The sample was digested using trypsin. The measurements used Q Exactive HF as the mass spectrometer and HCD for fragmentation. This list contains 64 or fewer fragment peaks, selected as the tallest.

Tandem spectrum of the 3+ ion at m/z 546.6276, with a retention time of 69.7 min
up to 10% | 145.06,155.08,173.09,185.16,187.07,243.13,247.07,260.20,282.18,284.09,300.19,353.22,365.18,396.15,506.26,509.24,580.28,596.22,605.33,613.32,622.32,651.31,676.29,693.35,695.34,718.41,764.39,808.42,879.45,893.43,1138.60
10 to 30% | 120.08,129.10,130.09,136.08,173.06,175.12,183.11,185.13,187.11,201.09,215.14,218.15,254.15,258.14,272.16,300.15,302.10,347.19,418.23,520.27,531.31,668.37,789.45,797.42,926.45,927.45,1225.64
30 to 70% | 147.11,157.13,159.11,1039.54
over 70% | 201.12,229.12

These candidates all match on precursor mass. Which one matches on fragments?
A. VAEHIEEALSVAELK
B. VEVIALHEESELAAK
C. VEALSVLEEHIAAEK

Final answer: C, VEALSVLEEHIAAEK.

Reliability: very strong
Ions assigned:
  147.11 y1
  347.19 y3
  418.23 y4
  531.31 y5
  668.37 y6
  797.42 y7
  926.45 y8
  1039.54 y9
  520.27 y9²⁺
  1138.60 y10
  1225.64 y11
  613.32 y11²⁺
  229.12 b2
  300.15 b3
  129.10 y1-H2O
  130.09 y1-NH3
  258.14 y2-H2O
  201.12 a2
  272.16 a3
  157.13 int AL-CO
  159.11 int SV-CO
  185.13 int AL
  187.11 int SV
  215.14 int LE-CO
  243.13 int LE
  282.18 int LSV-H2O
  300.19 int LSV
  396.15 int EEH
  509.24 int LEEH